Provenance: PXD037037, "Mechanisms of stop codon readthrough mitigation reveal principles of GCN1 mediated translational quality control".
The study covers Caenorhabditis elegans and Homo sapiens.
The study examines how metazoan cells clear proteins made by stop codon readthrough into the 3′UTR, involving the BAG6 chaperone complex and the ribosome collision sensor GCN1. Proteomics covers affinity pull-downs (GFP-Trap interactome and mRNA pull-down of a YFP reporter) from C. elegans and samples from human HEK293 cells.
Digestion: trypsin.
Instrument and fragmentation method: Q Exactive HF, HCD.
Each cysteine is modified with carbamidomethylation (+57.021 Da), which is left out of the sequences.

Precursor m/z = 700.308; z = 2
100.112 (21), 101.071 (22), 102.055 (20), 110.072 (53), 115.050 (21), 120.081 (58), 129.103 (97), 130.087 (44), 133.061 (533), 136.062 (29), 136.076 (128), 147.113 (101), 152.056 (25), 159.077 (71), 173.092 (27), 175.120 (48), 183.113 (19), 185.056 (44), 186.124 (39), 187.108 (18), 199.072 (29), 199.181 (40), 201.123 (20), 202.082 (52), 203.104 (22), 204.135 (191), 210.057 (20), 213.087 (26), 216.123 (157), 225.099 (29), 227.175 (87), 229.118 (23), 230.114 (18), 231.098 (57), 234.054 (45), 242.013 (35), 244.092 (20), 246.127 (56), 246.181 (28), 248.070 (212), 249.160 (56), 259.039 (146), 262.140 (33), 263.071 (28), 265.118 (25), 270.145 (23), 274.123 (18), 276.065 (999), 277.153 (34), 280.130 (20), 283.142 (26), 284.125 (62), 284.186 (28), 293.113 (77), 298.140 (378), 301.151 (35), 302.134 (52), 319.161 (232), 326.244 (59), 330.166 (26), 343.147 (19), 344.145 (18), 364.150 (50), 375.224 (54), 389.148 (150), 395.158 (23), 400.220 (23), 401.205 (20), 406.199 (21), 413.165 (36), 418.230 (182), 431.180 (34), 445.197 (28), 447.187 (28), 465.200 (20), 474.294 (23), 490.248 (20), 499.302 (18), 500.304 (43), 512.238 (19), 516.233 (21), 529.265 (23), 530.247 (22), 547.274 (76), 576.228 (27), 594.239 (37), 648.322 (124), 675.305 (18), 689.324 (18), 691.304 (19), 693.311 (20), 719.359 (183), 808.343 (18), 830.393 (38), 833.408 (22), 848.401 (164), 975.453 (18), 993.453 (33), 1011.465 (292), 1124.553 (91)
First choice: DCIYEATEVDGK, 0.99
PTMs: only the fixed ones | Formula: C58H90N14O24S | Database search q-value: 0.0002
Interpreted peaks:
ion	m/z
b(2)+	276.065
y(9)+	1011.465
y(3)+	319.161
a(2)+	248.070
y(2)+	204.135
y(7)+	719.359
y(4)+	418.230
y(8)+	848.401
b(3)+	389.148
imm(Y)	136.076
y(6)+	648.322
y(1)+	147.113
y(1)-H2O+	129.103
y(10)+	1124.553
internal YE	293.113
y(5)+	547.274
internal TE	231.098
internal CI-CO	246.127
internal IY-CO	249.160
y(3)-NH3+	302.134
internal YEA	364.150
y(1)-NH3+	130.087
y(2)-H2O+	186.124
y(8)-H2O+	830.393
y(3)-H2O+	301.151
internal IY	277.153
internal EATE	431.180
y(9)-H2O+	993.453
internal TEVD	445.197
internal AT	173.092
internal TE-H2O	213.087
internal TEV	330.166
internal YE-CO	265.118
y(4)-H2O+	400.220
y(5)-H2O+	529.265
internal EV	229.118
internal TE-CO	203.104
y(5)-NH3+	530.247
internal IYE	406.199
y(4)-NH3+	401.205
internal EV-CO	201.123
imm(E)	102.055
internal YEAT	465.200
p-H2O++	691.304
internal CI	274.123
internal EVD	344.145
y(2)-NH3+	187.108